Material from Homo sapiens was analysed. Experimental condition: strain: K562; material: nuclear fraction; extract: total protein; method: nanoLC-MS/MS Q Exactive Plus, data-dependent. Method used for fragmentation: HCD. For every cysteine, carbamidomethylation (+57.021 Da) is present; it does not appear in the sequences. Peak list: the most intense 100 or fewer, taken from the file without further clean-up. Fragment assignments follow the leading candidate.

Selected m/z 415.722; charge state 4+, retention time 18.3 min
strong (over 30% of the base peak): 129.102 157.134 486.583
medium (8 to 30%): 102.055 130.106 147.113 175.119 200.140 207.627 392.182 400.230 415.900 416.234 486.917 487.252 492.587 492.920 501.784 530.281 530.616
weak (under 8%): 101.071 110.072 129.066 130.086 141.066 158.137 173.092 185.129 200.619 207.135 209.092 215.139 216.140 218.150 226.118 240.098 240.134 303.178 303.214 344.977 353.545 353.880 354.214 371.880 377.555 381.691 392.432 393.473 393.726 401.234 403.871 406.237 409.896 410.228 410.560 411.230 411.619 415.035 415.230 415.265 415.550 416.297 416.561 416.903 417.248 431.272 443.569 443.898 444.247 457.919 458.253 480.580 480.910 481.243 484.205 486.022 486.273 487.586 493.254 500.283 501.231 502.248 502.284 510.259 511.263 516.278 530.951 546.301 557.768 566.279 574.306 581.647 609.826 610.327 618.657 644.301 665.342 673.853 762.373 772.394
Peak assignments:
175.119  y1
303.214  y2
431.272  y3
546.301  y4
762.373  y6
381.691  y6^2+
510.259  y8^2+
574.306  y9^2+
609.826  y10^2+
673.853  y11^2+
492.587  y12^3+
530.281  y13^3+
185.129  b2
207.627  y3-NH3^2+
665.342  y11-NH3^2+
157.134  a2
501.231  EDQK internal
101.071  Q immonium
102.055  E immonium
158.137  a2 isotope
492.920  y12^3+ isotope
493.254  y12^3+ 2nd isotope
530.616  y13^3+ isotope
530.951  y13^3+ 2nd isotope
610.327  y10^2+ isotope
Best hit: ALEQAKKESEDQKR, probability 99%
Mods: none
Chemical formula: C68H118N22O26
Monoisotopic mass: 1658.8588 Da
Protein: MICOS complex subunit MIC19 (CHCHD3, Q9NX63)
Protein's organism: Homo sapiens
Precursor neutral mass: 1658.859 Da
Order not shown by the fragments: K7-E8, S9-E10